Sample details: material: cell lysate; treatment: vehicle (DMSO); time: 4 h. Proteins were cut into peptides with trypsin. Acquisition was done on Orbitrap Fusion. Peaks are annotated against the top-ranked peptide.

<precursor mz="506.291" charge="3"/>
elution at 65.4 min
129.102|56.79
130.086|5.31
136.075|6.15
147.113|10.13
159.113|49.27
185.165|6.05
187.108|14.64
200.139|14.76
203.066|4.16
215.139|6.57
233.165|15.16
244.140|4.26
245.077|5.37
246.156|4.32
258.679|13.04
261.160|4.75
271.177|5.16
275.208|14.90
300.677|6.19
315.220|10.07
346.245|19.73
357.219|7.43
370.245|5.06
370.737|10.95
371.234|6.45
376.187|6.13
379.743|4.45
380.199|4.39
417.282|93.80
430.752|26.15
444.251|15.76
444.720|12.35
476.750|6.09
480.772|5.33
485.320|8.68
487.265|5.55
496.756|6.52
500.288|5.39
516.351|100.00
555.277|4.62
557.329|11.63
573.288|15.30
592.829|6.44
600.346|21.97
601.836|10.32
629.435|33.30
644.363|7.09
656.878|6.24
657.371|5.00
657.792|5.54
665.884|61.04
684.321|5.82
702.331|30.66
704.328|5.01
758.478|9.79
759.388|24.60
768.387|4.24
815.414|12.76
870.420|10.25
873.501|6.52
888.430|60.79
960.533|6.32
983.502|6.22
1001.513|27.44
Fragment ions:
516.35,y5
417.28,y4
665.88,y12²⁺
888.43,b8
129.10,y1-H2O
159.11,a2
629.44,y6
1001.51,b9
759.39,b7
346.25,y3
275.21,y2
200.14,int AK
187.11,b2
258.68,y5²⁺
444.72,b8²⁺
557.33,b5
370.74,y7-H2O²⁺
601.84,y11²⁺
870.42,b8-H2O
147.11,y1
315.22,y6²⁺
758.48,y7
644.36,b6
873.50,y8
592.83,y11-H2O²⁺
960.53,y9
656.88,y12-H2O²⁺
983.50,b9-H2O
500.29,prec-H2O³⁺
245.08,int DE
480.77,y9²⁺
130.09,y1-NH3
271.18,int AAK
370.25,int VAAK
657.37,y12-NH3²⁺
379.74,y7²⁺
380.20,b7²⁺
203.07,int SD
Ranked matches: {"SVKELSDELVAAKK": 0.99}
Mods: none
Intensity explained: 75%
From protein: Large ribosomal subunit protein uL29 (rpmC, C0CVH8)
Position in protein: 14-27
Protein's organism: [Clostridium] asparagiforme